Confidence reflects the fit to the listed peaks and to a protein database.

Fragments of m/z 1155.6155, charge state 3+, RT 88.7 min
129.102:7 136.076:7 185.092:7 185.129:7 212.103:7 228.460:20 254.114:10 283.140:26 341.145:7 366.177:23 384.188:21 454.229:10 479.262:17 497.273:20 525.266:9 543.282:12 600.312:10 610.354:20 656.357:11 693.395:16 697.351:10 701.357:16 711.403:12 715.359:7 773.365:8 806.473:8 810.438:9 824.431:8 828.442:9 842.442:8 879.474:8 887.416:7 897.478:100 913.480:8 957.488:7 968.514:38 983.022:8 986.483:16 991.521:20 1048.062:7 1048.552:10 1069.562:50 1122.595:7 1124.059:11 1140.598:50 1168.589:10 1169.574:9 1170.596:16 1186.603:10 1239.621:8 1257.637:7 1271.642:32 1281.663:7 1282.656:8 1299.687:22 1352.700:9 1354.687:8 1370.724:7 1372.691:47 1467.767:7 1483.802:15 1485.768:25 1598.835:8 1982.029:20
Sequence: IAPSSSITAENVSILPGQTLLTMATAPVTGTTGHK
Conf.: 99%
PTMs: none | Elemental formula: C150H254N40O51S | Mass error: +0.4 ppm | Intensity explained: 70% | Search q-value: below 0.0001 | From protein: Retinoblastoma-like protein 1 (RBL1, P28749) | Protein positions: 683-717 | Order taken from the database: I1-A2, P3-S6, T8-A9, N11-V12, P16-T19, P27-V28, G30-K35
Assigned peaks: y9 = 897.478, y12 = 1140.598, y11 = 1069.562, y14 = 1372.691, y10 = 968.514, y13 = 1271.642, int(PGQ) = 283.140, y15 = 1485.768, int(PGQT) = 384.188, int(PGQTL) = 497.273, int(PGQTLL) = 610.354, y20 = 1982.029, y20^2+ = 991.521, y7 = 701.357, b12 = 1170.596, b15 = 1483.802, b6 = 543.282, b7 = 656.357, y6 = 600.312, b6-H2O = 525.266, b14-H2O = 1352.700, b9 = 828.442, b9-H2O = 810.438, b13-H2O = 1239.621, y16 = 1598.835, y9-H2O = 879.474, y20-NH3^2+ = 983.022, y14-H2O = 1354.687, b14 = 1370.724, y21^2+ = 1048.062, b13 = 1257.637, b10 = 957.488, y15-H2O = 1467.767, y12-H2O = 1122.595, int(PS) = 185.092, b2 = 185.129, y1-H2O = 129.102

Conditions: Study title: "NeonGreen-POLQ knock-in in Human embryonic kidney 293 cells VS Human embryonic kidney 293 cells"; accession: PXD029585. The sample material stems from Homo sapiens. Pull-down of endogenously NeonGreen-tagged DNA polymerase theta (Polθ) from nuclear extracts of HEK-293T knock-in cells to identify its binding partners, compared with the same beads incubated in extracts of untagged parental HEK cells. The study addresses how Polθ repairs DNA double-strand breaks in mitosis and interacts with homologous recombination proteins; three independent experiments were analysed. The sample: strain: HEK-293T; material: nuclear extract; extract: mNeonGreen-Trap immunoprecipitation. The protease here was trypsin. MS/MS on Orbitrap Exploris 480, fragmentation by HCD.